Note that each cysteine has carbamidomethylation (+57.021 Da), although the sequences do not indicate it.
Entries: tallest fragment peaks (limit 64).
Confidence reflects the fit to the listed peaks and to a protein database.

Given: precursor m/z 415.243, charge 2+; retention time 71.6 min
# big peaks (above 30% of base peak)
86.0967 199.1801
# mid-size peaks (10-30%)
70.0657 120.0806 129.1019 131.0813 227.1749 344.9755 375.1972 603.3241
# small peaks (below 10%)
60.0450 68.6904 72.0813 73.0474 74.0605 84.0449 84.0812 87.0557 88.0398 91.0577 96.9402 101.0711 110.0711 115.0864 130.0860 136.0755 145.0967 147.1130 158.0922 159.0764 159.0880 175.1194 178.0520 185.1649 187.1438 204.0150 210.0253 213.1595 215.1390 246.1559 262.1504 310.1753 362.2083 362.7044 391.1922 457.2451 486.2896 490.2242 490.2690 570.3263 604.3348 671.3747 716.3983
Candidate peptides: {"LLLDEAR": "50%", "LLIDEAR": "50%"}
Precursor neutral mass: 828.471 Da
Peak annotations (top candidate): 175.1194 (y1), 246.1559 (y2), 375.1972 (y3), 490.2242 (y4), 716.3983 (y6), 227.1749 (b2), 158.0922 (y1-NH3), 199.1801 (a2), 84.0449 (imm. E-H2O), 86.0967 (imm. L/I), 88.0398 (imm. D)

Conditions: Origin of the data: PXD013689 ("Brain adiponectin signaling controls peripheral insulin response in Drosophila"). The origin of the sample is Drosophila melanogaster. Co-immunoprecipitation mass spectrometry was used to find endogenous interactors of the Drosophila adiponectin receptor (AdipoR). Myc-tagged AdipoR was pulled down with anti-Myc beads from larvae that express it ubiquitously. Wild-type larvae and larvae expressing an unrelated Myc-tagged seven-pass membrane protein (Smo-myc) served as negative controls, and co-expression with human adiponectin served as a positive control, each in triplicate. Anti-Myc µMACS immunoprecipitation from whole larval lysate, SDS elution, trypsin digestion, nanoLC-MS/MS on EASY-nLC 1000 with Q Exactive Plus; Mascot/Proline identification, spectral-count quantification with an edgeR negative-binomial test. Conditions of this sample: material: whole larvae lysate; extract: anti-Myc immunoprecipitation. The digestion used trypsin.